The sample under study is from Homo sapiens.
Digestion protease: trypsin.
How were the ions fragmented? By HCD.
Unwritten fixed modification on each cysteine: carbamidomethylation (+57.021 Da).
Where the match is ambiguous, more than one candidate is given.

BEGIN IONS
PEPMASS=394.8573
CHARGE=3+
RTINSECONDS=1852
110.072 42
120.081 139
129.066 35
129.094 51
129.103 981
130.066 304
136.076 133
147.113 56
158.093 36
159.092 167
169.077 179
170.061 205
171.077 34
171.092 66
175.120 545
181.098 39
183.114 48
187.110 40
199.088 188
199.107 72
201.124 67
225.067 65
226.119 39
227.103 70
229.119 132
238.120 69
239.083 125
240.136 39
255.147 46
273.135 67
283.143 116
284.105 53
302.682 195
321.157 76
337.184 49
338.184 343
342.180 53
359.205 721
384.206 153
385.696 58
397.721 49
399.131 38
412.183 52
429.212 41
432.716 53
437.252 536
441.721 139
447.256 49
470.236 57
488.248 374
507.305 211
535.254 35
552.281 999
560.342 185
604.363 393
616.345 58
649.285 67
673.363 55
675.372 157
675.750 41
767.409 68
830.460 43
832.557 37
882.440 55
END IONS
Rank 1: NWN(deam)SKDVYR
Confidence: 99%
Could also be: none
Chemical formula: C52H75N15O17
Monoisotopic mass: 1181.5465 Da
Error: +3.0 ppm
Explained intensity: 36%
Cleavages seen: 6 of 8
Source protein: Hyaluronidase-4 (HYAL4, Q2M3T9)
Position in protein: 156-164
Measured neutral mass: 1181.550 Da
Residues whose order the peaks leave open: N1-W2, S4-K5
Fragment matches:
imm. Y: 136.08
y1-NH3: 158.09
imm. W: 159.09
y1: 175.12
a2: 273.14
b2-NH3: 284.11
y2-NH3: 321.16
y2: 338.18
y6++: 384.21
b3-NH3: 399.13
y7-H2O++: 432.72
y3: 437.25
y7++: 441.72
y4-NH3: 535.25
y4: 552.28
y6: 767.41
y7: 882.44